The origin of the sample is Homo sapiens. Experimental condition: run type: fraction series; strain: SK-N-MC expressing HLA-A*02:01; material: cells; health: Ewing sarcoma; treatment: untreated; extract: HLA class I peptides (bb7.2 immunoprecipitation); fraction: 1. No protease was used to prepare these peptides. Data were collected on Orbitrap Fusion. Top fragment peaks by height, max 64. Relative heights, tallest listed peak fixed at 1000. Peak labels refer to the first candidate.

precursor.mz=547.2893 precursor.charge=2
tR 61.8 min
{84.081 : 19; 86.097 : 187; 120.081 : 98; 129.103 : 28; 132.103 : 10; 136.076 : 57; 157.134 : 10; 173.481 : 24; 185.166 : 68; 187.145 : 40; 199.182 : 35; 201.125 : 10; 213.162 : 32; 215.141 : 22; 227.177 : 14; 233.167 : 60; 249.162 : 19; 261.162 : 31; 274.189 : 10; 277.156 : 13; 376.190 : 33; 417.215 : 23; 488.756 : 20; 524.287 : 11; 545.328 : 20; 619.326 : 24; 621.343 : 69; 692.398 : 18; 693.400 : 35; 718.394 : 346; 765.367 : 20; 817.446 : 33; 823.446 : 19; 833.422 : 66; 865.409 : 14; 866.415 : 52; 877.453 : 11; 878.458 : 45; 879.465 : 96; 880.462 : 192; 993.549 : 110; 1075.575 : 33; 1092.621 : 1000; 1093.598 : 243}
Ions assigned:
274.19	y2 +RV
524.29	y4 +YS
621.34	y5 +P
718.39	y6 +P
833.42	y7 +D
417.22	y7++
261.16	b2 +FL
376.19	b3 +D
488.76	b8++
233.17	a2
86.10	immonium L/I
120.08	immonium F
136.08	immonium Y
Sequence: FLDPPYSRV
Estimated probability: 99%
Formula: C52H76N12O14 | Mass error: +3.3 ppm | Backbone bonds with an ion: 6 of 8 | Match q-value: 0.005 | Protein's organism: Homo sapiens | Neutral mass: 1092.564 Da